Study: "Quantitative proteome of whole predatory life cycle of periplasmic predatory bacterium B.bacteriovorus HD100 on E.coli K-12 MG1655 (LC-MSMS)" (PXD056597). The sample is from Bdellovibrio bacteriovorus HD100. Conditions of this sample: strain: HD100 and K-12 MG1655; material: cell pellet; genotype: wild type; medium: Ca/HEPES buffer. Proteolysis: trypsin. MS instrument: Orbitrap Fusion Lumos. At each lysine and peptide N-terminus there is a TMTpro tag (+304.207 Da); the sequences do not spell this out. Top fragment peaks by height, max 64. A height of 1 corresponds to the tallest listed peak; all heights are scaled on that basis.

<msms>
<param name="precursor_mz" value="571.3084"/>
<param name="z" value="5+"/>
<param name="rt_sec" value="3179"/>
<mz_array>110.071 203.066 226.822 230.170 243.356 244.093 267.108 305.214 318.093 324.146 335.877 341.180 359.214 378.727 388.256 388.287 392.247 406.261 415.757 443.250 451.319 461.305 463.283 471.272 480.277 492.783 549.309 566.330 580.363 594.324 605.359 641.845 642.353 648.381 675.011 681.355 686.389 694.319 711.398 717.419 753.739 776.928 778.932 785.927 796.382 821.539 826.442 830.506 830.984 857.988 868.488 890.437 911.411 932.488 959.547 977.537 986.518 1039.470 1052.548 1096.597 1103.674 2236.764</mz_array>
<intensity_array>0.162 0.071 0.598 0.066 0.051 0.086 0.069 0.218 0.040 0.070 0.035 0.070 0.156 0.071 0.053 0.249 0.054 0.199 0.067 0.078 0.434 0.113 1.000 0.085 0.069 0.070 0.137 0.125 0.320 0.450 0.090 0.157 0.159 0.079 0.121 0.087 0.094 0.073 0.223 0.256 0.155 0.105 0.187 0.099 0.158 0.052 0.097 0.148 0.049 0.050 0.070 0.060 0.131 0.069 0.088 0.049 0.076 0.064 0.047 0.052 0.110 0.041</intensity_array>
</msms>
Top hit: TGMSDDQVKWHELHEK
How sure: 99%
Mass error: -1.8 ppm | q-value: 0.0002 | Measured neutral mass: 2851.506 Da | Order not shown by the fragments: none
Identified fragments:
y1 +K: 451.319
y2 +E: 580.363
y3 +H: 717.419
y3++: 359.214
y4 +L: 830.506
y4++: 415.757
y5 +E: 959.547
y5++: 480.277
y6 +H: 1096.597
y7++ +W: 641.845
y8++ +K: 857.988
y9+++ +V: 605.359
y11+++ +DQ: 686.389
y13+++ +SD: 753.739
b1 +T: 406.261
b2 +G: 463.283
b3 +M: 594.324
b4 +S: 681.355
b5 +D: 796.382
b6 +D: 911.411
b7 +Q: 1039.470
b9++ +VK: 785.927
b12+++ +WHE: 675.011
y5-H2O++: 471.272
b9-H2O++: 776.928
a3: 566.330
internal SD: 203.066
internal DQ: 244.093
internal HE: 267.108
internal SDD: 318.093
internal WH: 324.146
H immonium: 110.071
tag ion: 305.214